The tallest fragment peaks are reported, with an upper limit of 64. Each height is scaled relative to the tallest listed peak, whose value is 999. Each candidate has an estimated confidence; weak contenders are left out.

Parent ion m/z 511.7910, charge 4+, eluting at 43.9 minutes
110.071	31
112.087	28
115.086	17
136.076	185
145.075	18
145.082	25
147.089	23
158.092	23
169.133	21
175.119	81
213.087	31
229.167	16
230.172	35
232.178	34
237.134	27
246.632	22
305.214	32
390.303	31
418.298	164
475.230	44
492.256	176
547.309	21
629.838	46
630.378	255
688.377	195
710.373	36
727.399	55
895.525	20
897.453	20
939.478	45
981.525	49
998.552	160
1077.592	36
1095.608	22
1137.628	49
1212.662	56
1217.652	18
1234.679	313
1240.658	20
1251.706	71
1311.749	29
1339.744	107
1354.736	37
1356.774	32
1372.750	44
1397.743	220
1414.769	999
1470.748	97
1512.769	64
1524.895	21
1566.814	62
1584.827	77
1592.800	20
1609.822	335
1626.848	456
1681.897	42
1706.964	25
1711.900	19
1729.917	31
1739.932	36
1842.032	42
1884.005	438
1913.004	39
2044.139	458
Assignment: [TMTpro]-LPDYPRPGRPVPGYR
Est. probability: 99%
Alternatives: none
Share of listed intensity explained: 73%
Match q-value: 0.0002
Source protein: Contactin-associated protein 1 (Cntnap1, P97846)
Protein positions: 1060-1074
Precursor neutral mass: 2043.135 Da
Residues the ladder does not order: P2-D3, P5-R6, P7-R9, P10-V11, P12-G13
Identified fragments:
y(12): 1414.769
precursor: 2044.139
y(14): 1626.848
y(14)-NH3: 1609.822
y(11)-NH3: 1234.679
b(3): 630.378
y(12)-NH3: 1397.743
y(6): 688.377
immonium Y: 136.076
y(4): 492.256
b(1): 418.298
y(9): 998.552
b(9)-NH3: 1339.744
y(1): 175.119
y(11): 1251.706
y(13)-NH3: 1512.769
y(9)-NH3: 981.525
y(10)-NH3: 1137.628
y(4)-NH3: 475.230
intact tag: 305.214
b(9): 1356.774
int. PD: 213.087
a(1): 390.303
immonium R-NH3: 112.087
b(13): 1706.964
y(1)-NH3: 158.092
y(4)²⁺: 246.632

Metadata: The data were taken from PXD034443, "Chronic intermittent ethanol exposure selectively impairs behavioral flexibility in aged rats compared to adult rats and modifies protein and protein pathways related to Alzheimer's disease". The sample material stems from Rattus norvegicus. Conditions of this sample: material: hippocampus; time: aged (70 weeks old at start); tmt mix: ethanol gavage and water gavage rats; fraction: 11. Digestion: trypsin. Spectrometer: Q Exactive HF.